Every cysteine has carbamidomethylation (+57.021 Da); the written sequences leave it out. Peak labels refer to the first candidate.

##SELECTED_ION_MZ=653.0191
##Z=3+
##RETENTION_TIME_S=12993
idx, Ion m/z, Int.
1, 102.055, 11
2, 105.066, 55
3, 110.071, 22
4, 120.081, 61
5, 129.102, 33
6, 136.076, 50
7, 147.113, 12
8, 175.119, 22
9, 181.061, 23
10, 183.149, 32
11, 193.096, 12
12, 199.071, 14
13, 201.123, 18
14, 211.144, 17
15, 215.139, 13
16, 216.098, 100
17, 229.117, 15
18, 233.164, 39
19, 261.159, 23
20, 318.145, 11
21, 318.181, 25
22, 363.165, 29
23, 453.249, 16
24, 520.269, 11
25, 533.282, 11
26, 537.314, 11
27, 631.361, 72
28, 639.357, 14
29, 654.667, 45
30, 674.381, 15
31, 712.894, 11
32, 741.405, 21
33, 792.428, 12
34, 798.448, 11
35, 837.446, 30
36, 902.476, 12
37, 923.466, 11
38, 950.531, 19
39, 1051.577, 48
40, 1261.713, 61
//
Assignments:
175.119 y1 +R
674.381 y5
837.446 y6 +Y
950.531 y7 +L
1051.577 y8 +T
1261.713 y10 +PI
631.361 y10^2
712.894 y11^2 +Y
741.405 y12^2 +G
216.098 b2 +SQ
363.165 b3 +F
199.071 b2-17
183.149 int PI-28
211.144 int PI
215.139 int IT
233.164 int FL-28
261.159 int FL
318.145 int GYP
318.181 int FLG
102.055 immonium E
120.081 immonium F
136.076 immonium Y
Best hit: SQFLGYPITLYLEKER
Confidence: low, 50%
Could also be: SQFIGYPITLYLEKER - low, 50%
Mass alone cannot separate the I and L versions.

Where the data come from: Source species: Homo sapiens. Experimental condition: material: cell line; strain: OVCA433. Which fragmentation method? HCD.